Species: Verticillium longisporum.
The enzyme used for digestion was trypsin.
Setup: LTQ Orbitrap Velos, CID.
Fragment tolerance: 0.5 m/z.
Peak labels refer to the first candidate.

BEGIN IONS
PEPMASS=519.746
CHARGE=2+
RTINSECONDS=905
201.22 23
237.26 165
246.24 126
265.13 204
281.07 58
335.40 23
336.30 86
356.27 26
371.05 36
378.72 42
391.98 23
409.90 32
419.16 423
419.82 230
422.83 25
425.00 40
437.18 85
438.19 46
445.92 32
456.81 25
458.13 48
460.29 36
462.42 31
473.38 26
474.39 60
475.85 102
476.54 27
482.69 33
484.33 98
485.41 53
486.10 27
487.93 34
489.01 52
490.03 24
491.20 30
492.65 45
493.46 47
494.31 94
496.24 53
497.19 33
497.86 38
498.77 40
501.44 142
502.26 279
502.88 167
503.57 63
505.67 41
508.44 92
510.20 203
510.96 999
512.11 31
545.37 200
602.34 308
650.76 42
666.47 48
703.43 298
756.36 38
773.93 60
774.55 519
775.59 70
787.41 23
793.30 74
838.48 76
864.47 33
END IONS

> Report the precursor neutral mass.
1037.477 Da = 2 × (m/z − 1.00728).

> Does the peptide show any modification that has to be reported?
No, there is none to report.

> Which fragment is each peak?
246.24: y2 +AR
545.37: y5 +PSD
602.34: y6 +G
703.43: y7 +T
774.55: y8 +A
265.13: b2 +TY
336.30: b3 +A
437.18: b4 +T
494.31: b5 +G
793.30: b8 +PSD
864.47: b9 +A
756.36: y8-H2O
419.16: b4-H2O
237.26: a2
510.96: parent-H2O(2+)
775.59: y8 isotope

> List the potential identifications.
TYATGPSDAR
Confidence in the match: 99%